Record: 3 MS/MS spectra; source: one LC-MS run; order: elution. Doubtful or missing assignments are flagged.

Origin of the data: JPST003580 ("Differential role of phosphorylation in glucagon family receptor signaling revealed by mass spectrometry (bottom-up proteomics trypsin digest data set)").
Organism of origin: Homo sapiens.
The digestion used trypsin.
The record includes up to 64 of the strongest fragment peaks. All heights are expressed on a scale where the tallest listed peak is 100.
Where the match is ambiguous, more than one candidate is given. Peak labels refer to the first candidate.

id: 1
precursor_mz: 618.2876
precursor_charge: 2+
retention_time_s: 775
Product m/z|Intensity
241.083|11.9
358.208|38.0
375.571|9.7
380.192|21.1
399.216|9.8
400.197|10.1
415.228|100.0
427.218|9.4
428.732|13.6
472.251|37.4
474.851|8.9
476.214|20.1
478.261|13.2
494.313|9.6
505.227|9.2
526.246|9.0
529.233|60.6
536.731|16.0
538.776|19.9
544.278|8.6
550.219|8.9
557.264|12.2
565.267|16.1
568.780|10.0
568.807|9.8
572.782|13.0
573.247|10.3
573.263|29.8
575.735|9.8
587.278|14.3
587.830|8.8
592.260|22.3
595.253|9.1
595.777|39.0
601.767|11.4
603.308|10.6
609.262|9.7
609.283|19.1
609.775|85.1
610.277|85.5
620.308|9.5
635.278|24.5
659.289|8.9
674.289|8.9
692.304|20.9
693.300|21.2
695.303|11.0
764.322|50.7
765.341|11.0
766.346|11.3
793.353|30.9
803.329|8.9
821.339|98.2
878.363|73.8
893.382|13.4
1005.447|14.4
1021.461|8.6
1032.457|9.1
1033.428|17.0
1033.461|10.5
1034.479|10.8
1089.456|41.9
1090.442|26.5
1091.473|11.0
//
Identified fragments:
358.208  y3
415.228  y4
544.278  y5
400.197  b3
529.233  b4
692.304  b5
821.339  b6
878.363  b7
1089.456  b9
674.289  b5-H2O
803.329  b6-H2O
536.731  b9-NH3²⁺
793.353  a6
609.283  parent-H2O²⁺
609.775  parent-NH3²⁺
610.277  parent-NH3²⁺ M+1
Possible peptides:
#1 [Carbamidomethyl]-GREEYEGPNK - long shot
#2 GRE[Carbamidomethyl]EYEGPNK - long shot
#3 GREE[Carbamidomethyl]YEGPNK - long shot
Localization is not certain.

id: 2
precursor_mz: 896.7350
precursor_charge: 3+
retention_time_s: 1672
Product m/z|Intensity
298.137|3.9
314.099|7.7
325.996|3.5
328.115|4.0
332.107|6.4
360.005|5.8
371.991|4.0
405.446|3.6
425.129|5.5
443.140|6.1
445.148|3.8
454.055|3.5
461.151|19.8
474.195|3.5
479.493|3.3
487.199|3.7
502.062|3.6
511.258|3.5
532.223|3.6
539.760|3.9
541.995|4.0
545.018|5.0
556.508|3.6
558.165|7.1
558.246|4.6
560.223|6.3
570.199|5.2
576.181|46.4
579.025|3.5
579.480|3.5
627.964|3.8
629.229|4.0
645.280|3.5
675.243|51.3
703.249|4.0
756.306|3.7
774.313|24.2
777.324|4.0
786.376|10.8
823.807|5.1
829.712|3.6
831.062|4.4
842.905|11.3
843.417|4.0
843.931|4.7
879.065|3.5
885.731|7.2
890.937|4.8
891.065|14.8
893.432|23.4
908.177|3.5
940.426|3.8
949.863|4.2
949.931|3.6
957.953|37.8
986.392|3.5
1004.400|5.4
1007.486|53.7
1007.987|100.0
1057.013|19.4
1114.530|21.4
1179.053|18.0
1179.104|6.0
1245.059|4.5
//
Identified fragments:
511.258  y8²⁺
842.905  y14²⁺
893.432  y15²⁺
957.953  y16²⁺
1007.486  y17²⁺
1057.013  y18²⁺
1114.530  y19²⁺
1179.053  y20²⁺
786.376  y20³⁺
332.107  b3
461.151  b4
576.181  b5
675.243  b6
774.313  b7
1004.400  b9
314.099  b3-H2O
443.140  b4-H2O
558.165  b5-H2O
756.306  b7-H2O
986.392  b9-H2O
891.065  parent-NH3³⁺
1007.987  y17²⁺ M+1
Possible peptides:
#1 DSEEDVVETPAVSH[Carbamidomethyl]DEHTHQEIK - long shot
#2 DSEEDVVETPAVSHDEHTH[Carbamidomethyl]QEIK - long shot
#3 DSEEDVVETPAVSHDEH[Carbamidomethyl]THQEIK - long shot
Localization is not certain.

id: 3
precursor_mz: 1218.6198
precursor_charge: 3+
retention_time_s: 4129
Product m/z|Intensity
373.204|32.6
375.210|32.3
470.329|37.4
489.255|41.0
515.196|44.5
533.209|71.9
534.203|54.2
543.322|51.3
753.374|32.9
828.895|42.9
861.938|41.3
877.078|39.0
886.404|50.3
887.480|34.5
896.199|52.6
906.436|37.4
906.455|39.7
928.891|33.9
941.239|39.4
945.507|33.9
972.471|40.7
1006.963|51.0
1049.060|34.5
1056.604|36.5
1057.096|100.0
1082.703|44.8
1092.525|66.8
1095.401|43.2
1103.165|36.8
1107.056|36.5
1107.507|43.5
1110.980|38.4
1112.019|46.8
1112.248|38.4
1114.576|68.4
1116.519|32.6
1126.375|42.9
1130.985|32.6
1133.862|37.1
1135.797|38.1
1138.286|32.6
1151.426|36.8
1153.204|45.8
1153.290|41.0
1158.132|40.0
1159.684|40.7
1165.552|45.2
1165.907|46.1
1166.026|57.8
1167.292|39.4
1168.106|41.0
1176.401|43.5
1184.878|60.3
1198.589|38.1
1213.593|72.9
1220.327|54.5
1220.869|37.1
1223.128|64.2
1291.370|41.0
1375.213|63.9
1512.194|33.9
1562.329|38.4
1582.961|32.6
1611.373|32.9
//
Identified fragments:
373.204  y3
543.322  y5
1223.128  y21²⁺
533.209  b5
906.436  b8
1049.060  b19²⁺
515.196  b5-H2O
Possible peptides:
#1 C[Carbamidomethyl]SEGVFLLTTTPRPVIVEPLEQLDD[Carbamidomethyl]EDGLPEK - long shot
#2 C[Carbamidomethyl]SEGVFLLTTTPRPVIVEPLEQLDDED[Carbamidomethyl]GLPEK - long shot
#3 C[Carbamidomethyl]SEGVFLLTTTPRPVIVEPLEQLDDE[Carbamidomethyl]DGLPEK - long shot
#4 C[Carbamidomethyl]SEGVFLLTTTPRPVIVEPLEQLD[Carbamidomethyl]DEDGLPEK - long shot
Localization is not certain.